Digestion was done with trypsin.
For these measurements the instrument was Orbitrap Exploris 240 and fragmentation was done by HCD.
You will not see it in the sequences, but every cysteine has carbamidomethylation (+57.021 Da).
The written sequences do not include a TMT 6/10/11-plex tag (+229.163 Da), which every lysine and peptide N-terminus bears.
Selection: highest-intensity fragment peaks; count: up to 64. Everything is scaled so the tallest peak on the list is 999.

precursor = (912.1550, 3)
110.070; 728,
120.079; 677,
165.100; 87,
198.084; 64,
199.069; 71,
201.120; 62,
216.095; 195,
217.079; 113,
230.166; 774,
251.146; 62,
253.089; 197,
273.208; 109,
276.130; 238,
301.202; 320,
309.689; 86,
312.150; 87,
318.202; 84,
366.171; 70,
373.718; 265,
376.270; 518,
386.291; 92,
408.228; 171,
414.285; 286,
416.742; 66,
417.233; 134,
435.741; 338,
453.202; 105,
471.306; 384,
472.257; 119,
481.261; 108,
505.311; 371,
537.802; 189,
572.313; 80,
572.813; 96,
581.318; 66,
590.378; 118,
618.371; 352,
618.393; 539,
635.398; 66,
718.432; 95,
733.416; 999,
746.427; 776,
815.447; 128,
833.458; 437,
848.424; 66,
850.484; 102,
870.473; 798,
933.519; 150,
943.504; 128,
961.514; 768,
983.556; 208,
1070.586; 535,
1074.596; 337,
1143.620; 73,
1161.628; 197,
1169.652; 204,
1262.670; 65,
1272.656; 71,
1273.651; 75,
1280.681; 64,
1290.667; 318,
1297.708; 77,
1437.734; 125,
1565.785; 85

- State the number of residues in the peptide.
  20 amino acid residues.

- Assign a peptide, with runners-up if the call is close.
  AIGFQSQLSEFQVSLHDLEK (near certain)

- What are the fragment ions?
    110.070 immonium H
  120.079 immonium F
  198.084 int QS-H2O
  199.069 int SE-H2O
  201.120 int LS
  216.095 int QS
  217.079 int SE
  230.166 cleaved tag
  251.146 int LH
  253.089 int HD
  273.208 a1
  276.130 int FQ
  301.202 b1
  366.171 int LHD
  376.270 y1
  386.291 a2
  414.285 b2
  435.741 y5 2+
  453.202 int SLHD
  471.306 b3
  505.311 y2
  590.378 a4
  618.371 b4
  618.393 y3
  718.432 a5
  733.416 y4
  746.427 b5
  815.447 b6-H2O
  833.458 b6
  870.473 y5
  933.519 a7
  943.504 b7-H2O
  961.514 b7
  983.556 y6
  1070.586 y7
  1074.596 b8
  1143.620 b9-H2O
  1161.628 b9
  1169.652 y8
  1262.670 a10
  1272.656 b10-H2O
  1273.651 b10-NH3
  1280.681 y9-NH3
  1290.667 b10
  1297.708 y9
  1437.734 b11
  1565.785 b12

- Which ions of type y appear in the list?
  y1, y2, y3, y4, y5, y6, y7, y8 and y9.

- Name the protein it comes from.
  Nuclease EXOG, mitochondrial (Exog, Q8C163), residues 255 to 274.

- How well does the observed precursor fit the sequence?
  Computed m/z 912.1654, giving -11.4 ppm error.